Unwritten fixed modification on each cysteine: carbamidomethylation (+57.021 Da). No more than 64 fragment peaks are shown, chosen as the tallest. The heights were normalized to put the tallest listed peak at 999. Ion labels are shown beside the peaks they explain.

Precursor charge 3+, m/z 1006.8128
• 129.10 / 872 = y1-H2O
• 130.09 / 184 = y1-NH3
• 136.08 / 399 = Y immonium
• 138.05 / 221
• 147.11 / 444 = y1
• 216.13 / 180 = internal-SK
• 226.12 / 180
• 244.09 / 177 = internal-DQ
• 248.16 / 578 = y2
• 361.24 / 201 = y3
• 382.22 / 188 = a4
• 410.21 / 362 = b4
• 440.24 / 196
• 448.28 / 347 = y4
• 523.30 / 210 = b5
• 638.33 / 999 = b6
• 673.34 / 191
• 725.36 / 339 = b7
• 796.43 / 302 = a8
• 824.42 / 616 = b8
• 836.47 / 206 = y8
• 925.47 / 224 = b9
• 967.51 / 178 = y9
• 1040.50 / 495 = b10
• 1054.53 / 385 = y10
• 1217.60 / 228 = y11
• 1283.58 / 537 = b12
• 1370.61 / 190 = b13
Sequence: RD[Dehydrated]GVLDSVTDQDSKDSTYSMSSTLSLTK, 0.85; alternatively anything else, 0.15
Modified residues: dehydration on D2
Formula: C124H204N34O51S
Calculated mass: 3017.4135 Da
Matched intensity: 92%
Cleavages seen: 17 of 27
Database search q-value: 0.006

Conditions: Organism of origin: Rattus norvegicus. Experimental condition: method: nanoLC-MS/MS, data-dependent acquisition, label-free. Digestion: trypsin.